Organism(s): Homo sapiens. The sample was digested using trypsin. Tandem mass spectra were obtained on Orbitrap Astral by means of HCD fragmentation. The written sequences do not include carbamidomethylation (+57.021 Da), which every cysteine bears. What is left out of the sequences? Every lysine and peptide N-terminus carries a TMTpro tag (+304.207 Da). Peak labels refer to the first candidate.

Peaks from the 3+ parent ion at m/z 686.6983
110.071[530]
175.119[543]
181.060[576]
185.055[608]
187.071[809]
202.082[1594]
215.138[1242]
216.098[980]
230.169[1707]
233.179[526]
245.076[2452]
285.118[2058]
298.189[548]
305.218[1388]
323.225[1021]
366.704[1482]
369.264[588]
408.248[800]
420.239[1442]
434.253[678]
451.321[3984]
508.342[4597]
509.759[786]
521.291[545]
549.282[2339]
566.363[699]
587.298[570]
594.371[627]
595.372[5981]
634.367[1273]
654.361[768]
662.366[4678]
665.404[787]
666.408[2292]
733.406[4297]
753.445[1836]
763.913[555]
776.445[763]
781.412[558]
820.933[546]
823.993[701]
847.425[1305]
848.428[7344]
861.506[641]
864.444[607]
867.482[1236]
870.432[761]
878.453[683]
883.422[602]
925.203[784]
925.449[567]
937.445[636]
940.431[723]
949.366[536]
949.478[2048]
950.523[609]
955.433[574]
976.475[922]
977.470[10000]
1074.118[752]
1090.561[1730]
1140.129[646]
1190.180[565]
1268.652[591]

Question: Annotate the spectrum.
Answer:
451.321 → y1 +K
508.342 → y2 +G
595.372 → y3 +S
298.189 → y3²⁺
666.408 → y4 +A
753.445 → y5 +S
867.482 → y6 +N
420.239 → b1 +D
549.282 → b2 +E
662.366 → b3 +L
733.406 → b4 +A
848.428 → b5 +D
977.470 → b6 +E
1090.561 → b7 +I
950.523 → y7-H2O
521.291 → a2
634.367 → a3
949.478 → a6
187.071 → internal-AD
202.082 → internal-NS
215.138 → internal-IT
216.098 → internal-TN
245.076 → internal-DE

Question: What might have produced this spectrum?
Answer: DELADEITNSASGK
Est. probability: 0.99

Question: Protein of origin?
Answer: Myosin-10 (MYH10, P35580), residues 1711 to 1724.